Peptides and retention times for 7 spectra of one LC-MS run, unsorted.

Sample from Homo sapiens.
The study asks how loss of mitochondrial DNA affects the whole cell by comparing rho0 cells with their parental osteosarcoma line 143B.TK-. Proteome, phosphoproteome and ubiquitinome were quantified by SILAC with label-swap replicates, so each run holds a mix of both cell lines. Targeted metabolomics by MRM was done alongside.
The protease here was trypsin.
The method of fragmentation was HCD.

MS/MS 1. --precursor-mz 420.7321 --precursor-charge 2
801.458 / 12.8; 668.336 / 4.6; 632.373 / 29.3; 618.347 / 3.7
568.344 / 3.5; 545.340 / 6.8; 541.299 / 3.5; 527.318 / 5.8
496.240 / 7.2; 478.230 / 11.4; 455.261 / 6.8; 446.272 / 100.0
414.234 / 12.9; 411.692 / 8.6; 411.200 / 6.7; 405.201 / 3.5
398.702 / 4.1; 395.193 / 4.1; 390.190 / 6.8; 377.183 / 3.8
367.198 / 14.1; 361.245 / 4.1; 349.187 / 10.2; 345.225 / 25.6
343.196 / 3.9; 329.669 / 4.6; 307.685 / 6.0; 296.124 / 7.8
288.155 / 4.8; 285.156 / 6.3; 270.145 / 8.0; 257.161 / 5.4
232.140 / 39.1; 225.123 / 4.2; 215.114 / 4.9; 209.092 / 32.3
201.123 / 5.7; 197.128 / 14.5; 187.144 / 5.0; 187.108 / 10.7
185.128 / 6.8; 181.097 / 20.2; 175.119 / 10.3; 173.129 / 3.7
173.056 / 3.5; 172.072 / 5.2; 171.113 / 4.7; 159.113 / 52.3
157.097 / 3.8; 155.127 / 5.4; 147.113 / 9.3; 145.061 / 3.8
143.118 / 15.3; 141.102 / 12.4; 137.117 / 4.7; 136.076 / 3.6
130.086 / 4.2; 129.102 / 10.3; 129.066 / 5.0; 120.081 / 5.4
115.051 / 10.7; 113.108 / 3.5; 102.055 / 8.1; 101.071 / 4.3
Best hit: [Gln->pyro-Glu]-QPSVTIGR, probability 0.99
Peak assignments: 175.119 is y1; 232.140 is y2; 345.225 is y3; 446.272 is y4; 545.340 is y5; 632.373 is y6; 209.092 is b2; 296.124 is b3; 395.193 is b4; 496.240 is b5; 215.114 is y2-NH3; 307.685 is y6-H2O^2+; 377.183 is b4-H2O; 478.230 is b5-H2O; 181.097 is a2; 367.198 is a4; 143.118 is internal-IG-CO; 159.113 is internal-SV-CO; 171.113 is internal-IG; 173.129 is internal-VT-CO; 187.108 is internal-SV; 201.123 is internal-VT; 270.145 is internal-SVT-H2O; 288.155 is internal-SVT; 101.071 is immonium Q
RT: 63.6 min

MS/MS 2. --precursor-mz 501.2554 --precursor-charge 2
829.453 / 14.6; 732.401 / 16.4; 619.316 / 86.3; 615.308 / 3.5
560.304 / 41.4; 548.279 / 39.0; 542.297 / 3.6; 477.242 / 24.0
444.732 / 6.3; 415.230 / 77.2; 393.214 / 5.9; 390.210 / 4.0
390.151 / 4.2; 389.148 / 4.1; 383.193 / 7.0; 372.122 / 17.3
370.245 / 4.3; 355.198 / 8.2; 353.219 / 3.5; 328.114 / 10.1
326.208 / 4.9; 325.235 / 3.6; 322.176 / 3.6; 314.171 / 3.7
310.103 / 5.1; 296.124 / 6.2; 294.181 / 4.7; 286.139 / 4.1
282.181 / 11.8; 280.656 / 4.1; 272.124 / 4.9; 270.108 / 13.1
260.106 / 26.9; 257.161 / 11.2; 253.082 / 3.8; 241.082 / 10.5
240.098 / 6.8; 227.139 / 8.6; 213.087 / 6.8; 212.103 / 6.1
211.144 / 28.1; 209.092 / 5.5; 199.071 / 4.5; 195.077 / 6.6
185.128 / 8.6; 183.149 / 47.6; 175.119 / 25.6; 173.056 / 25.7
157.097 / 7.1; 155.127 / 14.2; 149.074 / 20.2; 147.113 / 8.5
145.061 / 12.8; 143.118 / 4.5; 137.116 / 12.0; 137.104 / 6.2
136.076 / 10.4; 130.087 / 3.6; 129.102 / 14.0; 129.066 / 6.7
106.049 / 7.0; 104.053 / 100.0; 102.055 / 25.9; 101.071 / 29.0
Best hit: [Carbamyl]-EPIAASTNR, probability 0.99
Peak assignments: 175.119 is y1; 390.210 is y3; 477.242 is y4; 548.279 is y5; 619.316 is y6; 732.401 is y7; 829.453 is y8; 415.230 is y8^2+; 173.056 is b1; 270.108 is b2; 383.193 is b3; 145.061 is a1; 355.198 is a3; 282.181 is internal-PIA; 353.219 is internal-PIAA; 102.055 is immonium E
RT: 35.3 min

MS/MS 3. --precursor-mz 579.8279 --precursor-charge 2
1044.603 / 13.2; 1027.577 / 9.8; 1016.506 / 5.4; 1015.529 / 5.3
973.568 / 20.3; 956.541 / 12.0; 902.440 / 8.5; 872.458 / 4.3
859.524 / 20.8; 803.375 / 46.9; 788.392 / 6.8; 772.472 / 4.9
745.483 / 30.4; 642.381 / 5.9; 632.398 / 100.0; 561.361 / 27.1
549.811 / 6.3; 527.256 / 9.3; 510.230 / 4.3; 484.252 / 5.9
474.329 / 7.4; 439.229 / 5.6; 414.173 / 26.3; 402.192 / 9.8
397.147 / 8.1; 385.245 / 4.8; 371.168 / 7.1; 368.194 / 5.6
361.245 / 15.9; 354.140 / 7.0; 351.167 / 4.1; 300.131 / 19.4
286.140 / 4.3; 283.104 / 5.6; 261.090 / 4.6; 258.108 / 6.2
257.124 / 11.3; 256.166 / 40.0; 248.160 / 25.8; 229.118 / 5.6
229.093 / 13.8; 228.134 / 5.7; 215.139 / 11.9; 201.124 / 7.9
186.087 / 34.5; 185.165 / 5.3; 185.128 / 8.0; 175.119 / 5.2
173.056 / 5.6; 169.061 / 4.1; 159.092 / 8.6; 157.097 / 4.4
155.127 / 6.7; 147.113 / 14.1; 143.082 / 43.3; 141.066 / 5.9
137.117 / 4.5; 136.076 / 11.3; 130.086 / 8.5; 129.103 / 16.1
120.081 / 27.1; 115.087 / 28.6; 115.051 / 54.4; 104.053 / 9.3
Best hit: [Carbamyl]-AANNIASLLTK, probability 0.99
Peak assignments: 147.113 is y1; 248.160 is y2; 361.245 is y3; 474.329 is y4; 561.361 is y5; 632.398 is y6; 745.483 is y7; 859.524 is y8; 973.568 is y9; 1044.603 is y10; 115.051 is b1; 186.087 is b2; 300.131 is b3; 414.173 is b4; 527.256 is b5; 129.103 is y1-H2O; 130.086 is y1-NH3; 956.541 is y9-NH3; 1027.577 is y10-NH3; 283.104 is b3-NH3; 397.147 is b4-NH3; 510.230 is b5-NH3; 185.128 is internal-IA; 201.124 is internal-SL; 215.139 is internal-LT; 228.134 is internal-NI; 229.093 is internal-NN; 385.245 is internal-IASL
RT: 174.9 min

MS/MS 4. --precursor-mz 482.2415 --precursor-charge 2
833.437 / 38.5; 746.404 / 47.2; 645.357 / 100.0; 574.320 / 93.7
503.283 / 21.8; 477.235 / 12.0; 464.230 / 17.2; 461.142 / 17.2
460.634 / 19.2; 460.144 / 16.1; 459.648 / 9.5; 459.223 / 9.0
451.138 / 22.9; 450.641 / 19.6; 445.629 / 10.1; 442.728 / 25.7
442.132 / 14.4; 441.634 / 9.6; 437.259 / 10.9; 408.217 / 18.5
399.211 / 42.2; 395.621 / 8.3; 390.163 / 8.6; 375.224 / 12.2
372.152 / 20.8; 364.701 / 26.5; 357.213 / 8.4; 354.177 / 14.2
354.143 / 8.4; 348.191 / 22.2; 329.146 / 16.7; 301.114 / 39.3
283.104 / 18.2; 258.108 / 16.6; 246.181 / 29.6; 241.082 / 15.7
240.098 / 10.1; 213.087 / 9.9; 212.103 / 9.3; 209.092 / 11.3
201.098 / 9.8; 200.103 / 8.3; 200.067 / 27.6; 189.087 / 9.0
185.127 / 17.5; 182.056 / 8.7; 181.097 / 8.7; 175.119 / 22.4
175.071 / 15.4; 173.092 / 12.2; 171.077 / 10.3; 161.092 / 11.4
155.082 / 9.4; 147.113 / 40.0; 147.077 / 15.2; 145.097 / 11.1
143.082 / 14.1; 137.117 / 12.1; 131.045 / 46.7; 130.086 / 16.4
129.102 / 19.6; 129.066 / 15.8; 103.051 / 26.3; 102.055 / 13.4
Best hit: [Carbamyl]-SSTAAQEVK, probability 0.99
Peak assignments: 147.113 is y1; 246.181 is y2; 375.224 is y3; 503.283 is y4; 574.320 is y5; 645.357 is y6; 746.404 is y7; 833.437 is y8; 131.045 is b1; 390.163 is b4; 129.102 is y1-H2O; 130.086 is y1-NH3; 357.213 is y3-H2O; 364.701 is y7-H2O^2+; 408.217 is y8-H2O^2+; 200.067 is b2-H2O; 301.114 is b3-H2O; 372.152 is b4-H2O; 103.051 is a1; 143.082 is internal-AA; 145.097 is internal-TA-CO; 155.082 is internal-TA-H2O; 161.092 is internal-ST-CO; 171.077 is internal-ST-H2O; 173.092 is internal-TA; 189.087 is internal-ST; 200.103 is internal-AQ; 240.098 is internal-QE-H2O; 258.108 is internal-QE; 329.146 is internal-AQE; 102.055 is immonium E
RT: 24.6 min

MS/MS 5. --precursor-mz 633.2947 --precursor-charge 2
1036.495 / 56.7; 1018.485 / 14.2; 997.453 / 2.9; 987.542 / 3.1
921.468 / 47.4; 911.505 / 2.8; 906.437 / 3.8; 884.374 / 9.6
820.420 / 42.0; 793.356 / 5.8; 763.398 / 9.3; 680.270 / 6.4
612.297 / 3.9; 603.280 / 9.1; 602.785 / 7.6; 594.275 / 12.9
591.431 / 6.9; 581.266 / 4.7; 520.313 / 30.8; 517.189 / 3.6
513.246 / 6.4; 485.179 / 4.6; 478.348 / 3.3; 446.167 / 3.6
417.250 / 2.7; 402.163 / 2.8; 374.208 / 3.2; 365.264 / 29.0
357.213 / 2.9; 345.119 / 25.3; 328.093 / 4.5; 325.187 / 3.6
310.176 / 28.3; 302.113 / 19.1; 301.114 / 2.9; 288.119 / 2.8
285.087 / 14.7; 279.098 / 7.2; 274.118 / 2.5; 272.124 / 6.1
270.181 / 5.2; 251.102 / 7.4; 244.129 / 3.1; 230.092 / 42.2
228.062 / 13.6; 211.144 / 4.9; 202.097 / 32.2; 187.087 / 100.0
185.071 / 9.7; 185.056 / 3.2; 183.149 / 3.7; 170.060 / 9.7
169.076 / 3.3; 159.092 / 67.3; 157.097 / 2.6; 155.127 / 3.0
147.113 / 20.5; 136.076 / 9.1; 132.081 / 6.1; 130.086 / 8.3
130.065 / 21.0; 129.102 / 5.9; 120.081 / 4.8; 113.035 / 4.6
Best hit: [Carbamyl]-WDTGENPIYK, probability 0.99
Peak assignments: 147.113 is y1; 310.176 is y2; 520.313 is y4; 763.398 is y6; 820.420 is y7; 921.468 is y8; 1036.495 is y9; 230.092 is b1; 345.119 is b2; 446.167 is b3; 129.102 is y1-H2O; 130.086 is y1-NH3; 1018.485 is y9-H2O; 485.179 is b4-H2O; 202.097 is a1; 183.149 is internal-PI-CO; 211.144 is internal-PI; 288.119 is internal-TGE; 301.114 is internal-GEN; 325.187 is internal-NPI; 374.208 is internal-PIY; 402.163 is internal-TGEN; 136.076 is immonium Y; 159.092 is immonium W
RT: 137.9 min

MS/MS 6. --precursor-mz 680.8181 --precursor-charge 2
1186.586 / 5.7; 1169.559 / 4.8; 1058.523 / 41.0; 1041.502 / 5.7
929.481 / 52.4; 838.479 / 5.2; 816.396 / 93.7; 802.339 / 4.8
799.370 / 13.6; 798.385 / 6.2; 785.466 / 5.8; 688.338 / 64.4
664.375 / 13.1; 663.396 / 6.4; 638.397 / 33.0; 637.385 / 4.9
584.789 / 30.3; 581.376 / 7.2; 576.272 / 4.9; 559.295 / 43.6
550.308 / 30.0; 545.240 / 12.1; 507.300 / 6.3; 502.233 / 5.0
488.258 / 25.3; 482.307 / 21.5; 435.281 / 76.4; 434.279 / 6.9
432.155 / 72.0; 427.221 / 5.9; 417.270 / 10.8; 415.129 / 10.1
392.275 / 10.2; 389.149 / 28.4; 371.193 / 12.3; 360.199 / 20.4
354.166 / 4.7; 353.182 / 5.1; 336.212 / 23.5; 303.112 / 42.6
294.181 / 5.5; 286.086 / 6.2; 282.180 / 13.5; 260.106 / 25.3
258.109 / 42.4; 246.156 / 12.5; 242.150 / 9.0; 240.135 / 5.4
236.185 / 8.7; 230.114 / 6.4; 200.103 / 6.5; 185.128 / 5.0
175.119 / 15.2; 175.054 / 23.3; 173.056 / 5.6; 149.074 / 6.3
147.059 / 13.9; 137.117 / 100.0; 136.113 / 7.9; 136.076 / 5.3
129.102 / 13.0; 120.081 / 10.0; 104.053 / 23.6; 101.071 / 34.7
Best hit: [Carbamyl]-MQELQEAQNAR, probability 0.99
Peak assignments: 175.119 is y1; 246.156 is y2; 360.199 is y3; 488.258 is y4; 559.295 is y5; 688.338 is y6; 816.396 is y7; 929.481 is y8; 1058.523 is y9; 1186.586 is y10; 175.054 is b1; 303.112 is b2; 432.155 is b3; 545.240 is b4; 802.339 is b6; 798.385 is y7-H2O; 799.370 is y7-NH3; 1041.502 is y9-NH3; 1169.559 is y10-NH3; 584.789 is y10-H2O^2+; 286.086 is b2-NH3; 415.129 is b3-NH3; 147.059 is a1; 200.103 is internal-AQ; 230.114 is internal-QE-CO; 242.150 is internal-LQ; 258.109 is internal-QE; 353.182 is internal-QEL-H2O; 371.193 is internal-QEL; 101.071 is immonium Q; 104.053 is immonium M
RT: 85.2 min

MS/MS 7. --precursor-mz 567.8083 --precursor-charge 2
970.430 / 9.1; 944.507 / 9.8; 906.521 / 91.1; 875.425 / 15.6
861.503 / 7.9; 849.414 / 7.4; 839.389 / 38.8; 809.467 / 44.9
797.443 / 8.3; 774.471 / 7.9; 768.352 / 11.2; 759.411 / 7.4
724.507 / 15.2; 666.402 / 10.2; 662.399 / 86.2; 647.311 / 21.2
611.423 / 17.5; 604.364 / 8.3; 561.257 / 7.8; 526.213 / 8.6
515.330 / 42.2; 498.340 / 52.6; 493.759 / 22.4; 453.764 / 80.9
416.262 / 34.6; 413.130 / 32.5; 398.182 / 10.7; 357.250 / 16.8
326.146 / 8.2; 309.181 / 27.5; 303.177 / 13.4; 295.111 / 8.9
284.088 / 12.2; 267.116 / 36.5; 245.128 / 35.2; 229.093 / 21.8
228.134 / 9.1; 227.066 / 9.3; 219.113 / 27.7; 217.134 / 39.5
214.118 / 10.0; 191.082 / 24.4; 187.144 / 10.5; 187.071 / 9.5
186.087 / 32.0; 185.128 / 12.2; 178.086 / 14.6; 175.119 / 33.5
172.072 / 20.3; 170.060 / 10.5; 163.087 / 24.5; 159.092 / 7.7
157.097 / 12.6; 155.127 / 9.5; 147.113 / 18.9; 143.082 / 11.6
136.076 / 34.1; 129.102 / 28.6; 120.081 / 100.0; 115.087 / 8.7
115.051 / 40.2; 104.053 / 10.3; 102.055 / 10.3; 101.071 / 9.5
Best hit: [Carbamyl]-ANPFFVLQR, probability 0.99
Peak assignments: 175.119 is y1; 303.177 is y2; 416.262 is y3; 515.330 is y4; 662.399 is y5; 809.467 is y6; 906.521 is y7; 453.764 is y7^2+; 115.051 is b1; 229.093 is b2; 326.146 is b3; 217.134 is internal-PF-CO; 245.128 is internal-PF; 101.071 is immonium Q; 120.081 is immonium F
RT: 183.7 min